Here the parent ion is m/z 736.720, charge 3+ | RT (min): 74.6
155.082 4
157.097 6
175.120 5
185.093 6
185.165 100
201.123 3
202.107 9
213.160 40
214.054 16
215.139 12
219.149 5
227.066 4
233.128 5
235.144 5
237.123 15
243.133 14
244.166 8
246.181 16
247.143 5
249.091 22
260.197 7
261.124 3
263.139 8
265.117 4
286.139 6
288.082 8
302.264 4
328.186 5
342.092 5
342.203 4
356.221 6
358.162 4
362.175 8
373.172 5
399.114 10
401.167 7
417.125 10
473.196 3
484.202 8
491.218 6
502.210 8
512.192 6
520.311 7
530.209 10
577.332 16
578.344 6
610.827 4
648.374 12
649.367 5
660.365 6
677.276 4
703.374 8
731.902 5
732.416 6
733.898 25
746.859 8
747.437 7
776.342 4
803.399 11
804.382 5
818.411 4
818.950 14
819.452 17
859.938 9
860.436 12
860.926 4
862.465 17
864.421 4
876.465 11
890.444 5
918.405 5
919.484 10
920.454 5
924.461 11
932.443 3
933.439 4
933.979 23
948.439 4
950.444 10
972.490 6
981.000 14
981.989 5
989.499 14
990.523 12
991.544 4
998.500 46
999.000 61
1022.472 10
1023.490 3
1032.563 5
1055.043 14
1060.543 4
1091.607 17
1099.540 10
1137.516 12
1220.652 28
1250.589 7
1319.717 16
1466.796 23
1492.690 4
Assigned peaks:
y2 +LK	260.197
y4 +PY	520.311
y5 +G	577.332
y6 +A	648.374
y7 +V	747.437
y8 +D	862.465
y10 +TK	1091.607
y11 +E	1220.652
y11++	610.827
y12 +V	1319.717
y12++	660.365
y13 +F	1466.796
y13++	733.898
y15++ +GI	818.950
y16++ +D	876.465
y17++ +D	933.979
y18++ +E	998.500
y19++ +L	1055.043
b2 +VL	213.160
b3 +E	342.203
y18-H2O++	989.499
b10-H2O	1099.540
a2	185.165
internal GP	155.082
internal LE-CO	215.139
internal FV-CO	219.149
internal PY-CO	233.128
internal LE	243.133
internal FV	247.143
internal PY	261.124
internal DGI	286.139
internal DDG	288.082
internal LED	358.162
internal DDGI	401.167
internal EDDG	417.125
y15++ isotope	819.452
y18++ isotope	999.000
Leading candidate: VLEDDGIFVETKDVAGPYLK - 99%
Modifications: none | Elemental formula: C101H158N22O33 | Theoretical neutral mass: 2207.1362 Da | Explained intensity: 58% | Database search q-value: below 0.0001 | From protein: Imm downregulated 15 (Esi_0008_0225, D7G761) | Taxon: Ectocarpus siliculosus | Residues whose order the peaks leave open: G6-I7, T11-K12, P17-Y18, L19-K20

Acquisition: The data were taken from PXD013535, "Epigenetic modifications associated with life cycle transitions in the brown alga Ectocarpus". Taxon: Ectocarpus siliculosus. Digested with trypsin. Fragmentation by HCD; spectra measured on Q Exactive HF-X.